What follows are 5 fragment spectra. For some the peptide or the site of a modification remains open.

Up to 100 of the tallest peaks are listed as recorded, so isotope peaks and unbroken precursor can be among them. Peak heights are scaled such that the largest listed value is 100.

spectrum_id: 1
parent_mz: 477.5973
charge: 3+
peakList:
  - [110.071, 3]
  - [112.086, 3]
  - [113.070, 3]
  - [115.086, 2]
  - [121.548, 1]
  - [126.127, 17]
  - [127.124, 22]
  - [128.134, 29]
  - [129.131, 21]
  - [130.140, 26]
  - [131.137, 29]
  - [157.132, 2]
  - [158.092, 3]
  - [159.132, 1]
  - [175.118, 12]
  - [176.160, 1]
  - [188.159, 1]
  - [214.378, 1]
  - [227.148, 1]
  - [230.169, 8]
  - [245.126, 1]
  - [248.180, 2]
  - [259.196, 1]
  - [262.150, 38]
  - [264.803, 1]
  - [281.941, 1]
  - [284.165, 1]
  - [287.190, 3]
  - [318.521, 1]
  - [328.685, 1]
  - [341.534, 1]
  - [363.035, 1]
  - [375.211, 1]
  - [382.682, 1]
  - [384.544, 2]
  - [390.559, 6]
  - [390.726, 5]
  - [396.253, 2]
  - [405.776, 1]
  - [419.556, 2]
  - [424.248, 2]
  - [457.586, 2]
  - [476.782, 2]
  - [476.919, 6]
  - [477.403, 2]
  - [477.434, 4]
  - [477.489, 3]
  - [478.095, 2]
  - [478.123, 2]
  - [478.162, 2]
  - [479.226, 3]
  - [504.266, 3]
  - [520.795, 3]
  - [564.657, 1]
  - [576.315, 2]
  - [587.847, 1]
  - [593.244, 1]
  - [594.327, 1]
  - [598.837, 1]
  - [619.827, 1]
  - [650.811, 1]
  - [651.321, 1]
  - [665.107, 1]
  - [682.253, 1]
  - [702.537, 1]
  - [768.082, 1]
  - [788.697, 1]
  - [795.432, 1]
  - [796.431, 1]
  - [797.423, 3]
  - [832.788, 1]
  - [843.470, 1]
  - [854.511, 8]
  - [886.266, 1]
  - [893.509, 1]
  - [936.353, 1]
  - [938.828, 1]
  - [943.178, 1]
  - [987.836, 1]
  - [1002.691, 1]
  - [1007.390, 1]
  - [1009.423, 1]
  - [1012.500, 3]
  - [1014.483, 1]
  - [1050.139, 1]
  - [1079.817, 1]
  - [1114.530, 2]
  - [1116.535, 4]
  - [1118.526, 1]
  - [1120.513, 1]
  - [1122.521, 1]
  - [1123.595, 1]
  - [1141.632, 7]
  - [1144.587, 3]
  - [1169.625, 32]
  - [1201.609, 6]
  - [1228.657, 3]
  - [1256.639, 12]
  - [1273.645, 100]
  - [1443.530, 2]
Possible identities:
* [TMT6plex]-GHGK[TMT6plex]DSESR - tentative, 55%
Ion assignments:
110.071 → H immonium
112.086 → R-NH3 immonium
126.127 → reporter
127.124 → reporter
128.134 → reporter
129.131 → reporter
130.140 → reporter
131.137 → reporter
158.092 → y1-NH3
175.118 → y1
230.169 → tag ion
245.126 → y2-NH3
259.196 → a1
262.150 → y2
287.190 → b1
396.253 → a2
424.248 → b2
504.266 → y7²⁺
520.795 → b6²⁺
576.315 → b7-H2O²⁺
593.244 → y5
619.827 → b8-H2O²⁺
1141.632 → a7
1144.587 → y8
1169.625 → b7

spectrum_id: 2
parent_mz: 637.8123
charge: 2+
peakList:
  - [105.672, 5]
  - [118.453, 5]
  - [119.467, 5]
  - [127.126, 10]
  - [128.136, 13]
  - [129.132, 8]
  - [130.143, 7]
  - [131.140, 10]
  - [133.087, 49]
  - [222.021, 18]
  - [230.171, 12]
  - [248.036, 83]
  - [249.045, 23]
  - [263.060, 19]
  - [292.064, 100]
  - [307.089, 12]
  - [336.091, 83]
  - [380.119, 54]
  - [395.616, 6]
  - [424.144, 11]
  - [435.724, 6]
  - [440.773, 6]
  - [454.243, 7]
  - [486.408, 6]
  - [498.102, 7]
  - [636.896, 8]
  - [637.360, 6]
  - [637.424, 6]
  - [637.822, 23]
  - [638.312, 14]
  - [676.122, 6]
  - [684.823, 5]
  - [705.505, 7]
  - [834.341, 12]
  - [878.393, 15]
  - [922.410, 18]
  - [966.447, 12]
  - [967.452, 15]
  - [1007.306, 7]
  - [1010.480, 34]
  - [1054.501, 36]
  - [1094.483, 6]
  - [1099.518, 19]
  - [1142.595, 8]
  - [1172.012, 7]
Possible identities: no reliable match

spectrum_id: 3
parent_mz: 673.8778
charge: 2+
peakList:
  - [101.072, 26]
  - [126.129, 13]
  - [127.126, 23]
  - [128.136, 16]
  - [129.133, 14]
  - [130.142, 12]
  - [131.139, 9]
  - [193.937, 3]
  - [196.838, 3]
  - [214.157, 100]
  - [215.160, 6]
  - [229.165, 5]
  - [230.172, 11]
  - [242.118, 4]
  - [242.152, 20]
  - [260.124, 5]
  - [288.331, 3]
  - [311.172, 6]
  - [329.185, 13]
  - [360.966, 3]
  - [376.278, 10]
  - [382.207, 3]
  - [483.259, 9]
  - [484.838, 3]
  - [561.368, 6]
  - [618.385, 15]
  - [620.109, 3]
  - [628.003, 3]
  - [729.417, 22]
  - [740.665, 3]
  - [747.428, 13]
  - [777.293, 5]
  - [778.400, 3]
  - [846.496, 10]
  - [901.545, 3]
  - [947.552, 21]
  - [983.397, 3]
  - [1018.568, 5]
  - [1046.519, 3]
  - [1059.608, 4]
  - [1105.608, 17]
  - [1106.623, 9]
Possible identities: none found

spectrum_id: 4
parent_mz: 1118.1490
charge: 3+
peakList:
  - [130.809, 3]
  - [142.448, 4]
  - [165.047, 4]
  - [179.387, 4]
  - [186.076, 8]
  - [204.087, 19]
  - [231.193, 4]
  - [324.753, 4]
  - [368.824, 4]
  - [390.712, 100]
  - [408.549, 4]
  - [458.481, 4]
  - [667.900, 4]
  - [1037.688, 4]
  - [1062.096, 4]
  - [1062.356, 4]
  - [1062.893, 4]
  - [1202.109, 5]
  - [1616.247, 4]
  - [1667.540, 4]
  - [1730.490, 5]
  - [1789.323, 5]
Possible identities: no peptide assigned

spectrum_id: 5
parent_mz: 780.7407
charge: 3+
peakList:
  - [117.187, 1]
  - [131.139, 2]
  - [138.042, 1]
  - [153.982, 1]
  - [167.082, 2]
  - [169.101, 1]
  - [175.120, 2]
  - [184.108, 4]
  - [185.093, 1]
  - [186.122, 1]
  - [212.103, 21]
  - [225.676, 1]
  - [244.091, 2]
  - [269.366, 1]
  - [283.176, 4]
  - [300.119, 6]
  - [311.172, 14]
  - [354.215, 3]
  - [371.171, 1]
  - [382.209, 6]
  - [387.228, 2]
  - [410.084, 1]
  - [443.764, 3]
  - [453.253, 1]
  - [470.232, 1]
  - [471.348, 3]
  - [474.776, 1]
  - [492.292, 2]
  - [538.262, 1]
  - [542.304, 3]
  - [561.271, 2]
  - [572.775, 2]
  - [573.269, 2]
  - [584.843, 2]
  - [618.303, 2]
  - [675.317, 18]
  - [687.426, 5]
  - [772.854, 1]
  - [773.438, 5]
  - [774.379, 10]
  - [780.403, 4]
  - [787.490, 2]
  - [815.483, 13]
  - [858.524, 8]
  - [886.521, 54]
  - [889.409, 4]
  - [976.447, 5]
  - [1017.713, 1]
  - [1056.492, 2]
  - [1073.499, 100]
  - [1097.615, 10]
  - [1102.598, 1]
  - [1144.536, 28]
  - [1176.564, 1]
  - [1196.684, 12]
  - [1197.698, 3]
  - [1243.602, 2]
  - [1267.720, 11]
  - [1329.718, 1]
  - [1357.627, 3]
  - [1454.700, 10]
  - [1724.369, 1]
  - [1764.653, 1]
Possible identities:
* [TMT6plex]-LQVSAASPDPASPMVAGEDRL - tentative, 45%
Ion assignments:
131.139 → reporter
858.524 → a7
886.521 → b7
1357.627 → y13
1454.700 → y14

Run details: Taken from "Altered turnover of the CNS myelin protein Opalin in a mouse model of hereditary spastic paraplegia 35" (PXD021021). Species: Mus musculus. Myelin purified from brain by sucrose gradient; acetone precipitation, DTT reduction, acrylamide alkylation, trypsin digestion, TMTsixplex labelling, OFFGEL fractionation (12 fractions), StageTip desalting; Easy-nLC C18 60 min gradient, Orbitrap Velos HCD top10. Digestion protease: trypsin. Measured on LTQ Orbitrap Velos. Fragment m/z values are singly charged equivalents where a charge could be assigned, and as recorded otherwise.